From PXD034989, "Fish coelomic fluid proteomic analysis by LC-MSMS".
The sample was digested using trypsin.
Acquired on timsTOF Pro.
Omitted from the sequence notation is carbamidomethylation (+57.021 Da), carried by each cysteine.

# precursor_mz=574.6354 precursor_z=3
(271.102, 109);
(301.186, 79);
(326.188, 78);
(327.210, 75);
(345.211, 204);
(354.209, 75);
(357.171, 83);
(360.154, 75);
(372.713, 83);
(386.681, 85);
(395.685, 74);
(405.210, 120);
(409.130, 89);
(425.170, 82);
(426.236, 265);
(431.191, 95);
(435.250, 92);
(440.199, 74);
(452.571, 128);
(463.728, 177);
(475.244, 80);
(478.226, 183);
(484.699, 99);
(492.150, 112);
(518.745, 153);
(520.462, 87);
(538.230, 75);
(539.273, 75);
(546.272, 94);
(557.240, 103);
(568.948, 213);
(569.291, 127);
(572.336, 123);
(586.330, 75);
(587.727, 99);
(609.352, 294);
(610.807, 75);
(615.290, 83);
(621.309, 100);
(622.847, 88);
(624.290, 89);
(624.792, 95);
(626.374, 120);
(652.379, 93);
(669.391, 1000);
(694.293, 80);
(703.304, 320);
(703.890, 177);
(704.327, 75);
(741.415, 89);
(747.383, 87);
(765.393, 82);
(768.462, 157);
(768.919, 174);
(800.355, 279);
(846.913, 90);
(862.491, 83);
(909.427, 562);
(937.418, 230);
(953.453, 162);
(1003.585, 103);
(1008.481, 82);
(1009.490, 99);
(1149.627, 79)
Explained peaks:
y3 +TPK: 345.211
y5 +NI: 572.336
y6 +P: 669.391
y7 +V: 768.462
y10 +FPH: 1149.627
y12++ +EK: 703.890
y6-H2O++: 326.188
b5-NH3: 703.304
b6-NH3: 800.355
b7-NH3: 937.418
b8-NH3++: 518.745
b10-NH3++: 624.290
internal-EKF: 405.210
b10-NH3++ isotope: 624.792
Assignment: WEEKFPHVPNITPK (prob. 0.90)
Modified residues: none | Formula: C82H120N20O21 | Share of listed intensity explained: 35%